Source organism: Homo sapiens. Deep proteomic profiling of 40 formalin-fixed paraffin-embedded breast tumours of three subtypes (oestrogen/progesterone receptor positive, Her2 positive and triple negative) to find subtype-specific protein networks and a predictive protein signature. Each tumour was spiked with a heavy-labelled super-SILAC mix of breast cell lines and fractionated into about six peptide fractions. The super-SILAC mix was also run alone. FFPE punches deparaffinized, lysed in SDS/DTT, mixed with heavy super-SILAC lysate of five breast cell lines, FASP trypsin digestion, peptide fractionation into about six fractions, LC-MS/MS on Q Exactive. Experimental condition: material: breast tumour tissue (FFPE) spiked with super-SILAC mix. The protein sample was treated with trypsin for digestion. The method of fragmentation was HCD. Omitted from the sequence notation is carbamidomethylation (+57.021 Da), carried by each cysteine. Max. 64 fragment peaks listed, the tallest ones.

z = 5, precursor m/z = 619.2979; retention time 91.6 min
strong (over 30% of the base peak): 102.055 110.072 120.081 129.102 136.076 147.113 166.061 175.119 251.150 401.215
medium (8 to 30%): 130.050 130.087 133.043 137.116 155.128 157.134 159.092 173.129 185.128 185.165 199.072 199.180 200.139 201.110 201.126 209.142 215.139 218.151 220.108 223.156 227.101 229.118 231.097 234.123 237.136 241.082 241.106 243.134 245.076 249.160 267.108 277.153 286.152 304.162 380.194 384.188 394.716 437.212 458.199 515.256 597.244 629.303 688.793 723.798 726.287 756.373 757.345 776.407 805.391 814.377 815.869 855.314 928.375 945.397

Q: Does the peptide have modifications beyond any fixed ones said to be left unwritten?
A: No reportable modification.

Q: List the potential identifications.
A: IHEGCEEPATHNALAKIYIDSNNNPER (prob. 99%)

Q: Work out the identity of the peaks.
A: imm(E) = 102.055; imm(H) = 110.072; imm(C(cam)) = 133.043; imm(Y) = 136.076; internal-AL-CO = 157.134; y_1 = 175.119; internal-AL = 185.128; internal-AK = 200.139; y_3^2 = 201.110; a_2 = 223.156; internal-EP = 227.101; internal-ID = 229.118; internal-IY-CO = 249.160; b_2 = 251.150; internal-HE = 267.108; internal-IY = 277.153; y_2-H2O = 286.152; y_2 = 304.162; b_3 = 380.194; y_3-NH3 = 384.188; y_3 = 401.215; b_4 = 437.212; y_4 = 515.256; b_5 = 597.244; y_5 = 629.303; b_13^2 = 723.798; b_6 = 726.287; b_15^2 = 815.869; y_8-NH3 = 928.375; y_8 = 945.397

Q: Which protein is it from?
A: Clathrin heavy chain 1 (CLTC, Q00610), residues 866 to 892.

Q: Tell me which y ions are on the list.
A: y1, y2, y3, y4, y5 and y8.

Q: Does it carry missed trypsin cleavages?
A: Cleavage did not occur after K16; the total is 1.

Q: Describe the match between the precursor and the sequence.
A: Error in ppm: +3.7 (calculated m/z 619.2956).